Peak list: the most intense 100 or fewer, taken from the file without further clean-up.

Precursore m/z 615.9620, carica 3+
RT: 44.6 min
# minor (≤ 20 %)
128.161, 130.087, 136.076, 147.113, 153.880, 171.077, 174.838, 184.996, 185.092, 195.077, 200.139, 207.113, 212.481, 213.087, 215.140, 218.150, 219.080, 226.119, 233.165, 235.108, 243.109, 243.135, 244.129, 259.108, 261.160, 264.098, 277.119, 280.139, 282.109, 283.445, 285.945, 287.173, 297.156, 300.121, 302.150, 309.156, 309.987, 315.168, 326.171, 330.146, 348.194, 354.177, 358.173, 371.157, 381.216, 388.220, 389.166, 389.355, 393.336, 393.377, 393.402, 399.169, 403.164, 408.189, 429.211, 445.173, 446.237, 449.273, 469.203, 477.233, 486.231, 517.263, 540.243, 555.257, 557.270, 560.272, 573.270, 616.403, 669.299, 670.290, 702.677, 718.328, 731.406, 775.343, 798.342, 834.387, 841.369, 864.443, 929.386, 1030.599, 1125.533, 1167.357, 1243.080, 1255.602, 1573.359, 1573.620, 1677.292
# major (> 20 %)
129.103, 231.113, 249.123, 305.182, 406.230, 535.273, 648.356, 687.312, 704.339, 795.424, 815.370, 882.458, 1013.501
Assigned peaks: y1-H2O (129.103), y1-NH3 (130.087), y1 (147.113), y2-H2O (200.139), int(SF-CO) (207.113), int(IE-CO) (215.140), y2 (218.150), int(MS) (219.080), int(FI-CO) (233.165), int(SF) (235.108), int(NQ) (243.109), int(IE) (243.135), int(DK) (244.129), a2 (249.123), b2-H2O (259.108), int(FI) (261.160), b2 (277.119), y3-H2O (287.173), y3 (305.182), int(ADK) (315.168), b3-H2O (330.146), int(SFI) (348.194), int(DKN) (358.173), y4-H2O (388.220), int(ETSA) (389.166), y4 (406.230), b7-H2O^2 (408.189), int(ADKN) (429.211), b4-H2O (445.173), int(SFIE) (477.233), int(DKNQ) (486.231), y5-H2O (517.263), y5 (535.273), b5-H2O (573.270), y6 (648.356), b6-H2O (687.312), y7 (795.424), b7-H2O (815.370), y8-H2O (864.443), y8 (882.458), y9 (1013.501), y11 (1255.602)
Top candidate: EFADKNQMSFIETSAK (high, 99%)
Molecular formula: C80H124N20O28S
Monoisotopic mass: 1844.8615 Da
Mass error: +1.5 ppm
Matched intensity: 69%
Bonds covered: 11 of 15
Species: Schistosoma mansoni
Precursor neutral mass: 1844.864 Da

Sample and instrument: The sample material stems from Schistosoma mansoni. Digestion protease: trypsin.